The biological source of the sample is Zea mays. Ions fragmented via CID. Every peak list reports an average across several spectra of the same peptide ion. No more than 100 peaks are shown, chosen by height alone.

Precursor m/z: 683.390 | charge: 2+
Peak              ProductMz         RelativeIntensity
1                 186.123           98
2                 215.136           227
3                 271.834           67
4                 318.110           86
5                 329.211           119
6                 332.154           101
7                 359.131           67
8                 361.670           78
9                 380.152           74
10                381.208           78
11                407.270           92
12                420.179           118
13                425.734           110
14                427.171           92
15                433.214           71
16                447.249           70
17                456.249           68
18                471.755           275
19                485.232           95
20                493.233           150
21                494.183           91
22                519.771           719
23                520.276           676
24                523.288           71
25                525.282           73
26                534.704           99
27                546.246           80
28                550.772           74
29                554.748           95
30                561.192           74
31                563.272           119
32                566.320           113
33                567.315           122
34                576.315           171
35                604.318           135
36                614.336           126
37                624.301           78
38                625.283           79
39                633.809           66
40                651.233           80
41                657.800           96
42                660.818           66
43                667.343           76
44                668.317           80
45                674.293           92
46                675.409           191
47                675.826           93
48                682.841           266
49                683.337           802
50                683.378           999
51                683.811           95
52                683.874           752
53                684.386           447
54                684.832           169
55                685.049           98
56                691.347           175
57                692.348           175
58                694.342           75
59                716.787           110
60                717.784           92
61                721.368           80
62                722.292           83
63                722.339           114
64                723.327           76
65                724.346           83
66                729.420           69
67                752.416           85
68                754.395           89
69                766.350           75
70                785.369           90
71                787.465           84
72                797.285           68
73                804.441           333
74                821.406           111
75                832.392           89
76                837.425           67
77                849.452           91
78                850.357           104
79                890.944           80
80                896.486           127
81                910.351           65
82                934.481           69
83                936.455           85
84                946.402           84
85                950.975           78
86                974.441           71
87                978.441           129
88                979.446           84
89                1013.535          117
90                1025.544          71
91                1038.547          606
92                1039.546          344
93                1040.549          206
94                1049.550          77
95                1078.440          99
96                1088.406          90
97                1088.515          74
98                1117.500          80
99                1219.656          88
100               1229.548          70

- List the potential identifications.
  TLLPHISSAEVAK
How sure: confident, 99%

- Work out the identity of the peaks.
  215.136  b2
329.211  b6-H2O++
407.270  b4-H2O
519.771  y10++
520.276  y10++ isotope
525.282  b10++
567.315  y11-H2O++
576.315  y11++
604.318  y6
675.409  b6
683.378  parent++
683.874  parent++ isotope
684.386  parent++ 2nd isotope
691.347  y7
804.441  y8
1038.547  y10
1039.546  y10 isotope
1040.549  y10 2nd isotope
1049.550  b10
1219.656  b12

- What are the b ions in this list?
  b2, b6, b10 and b12.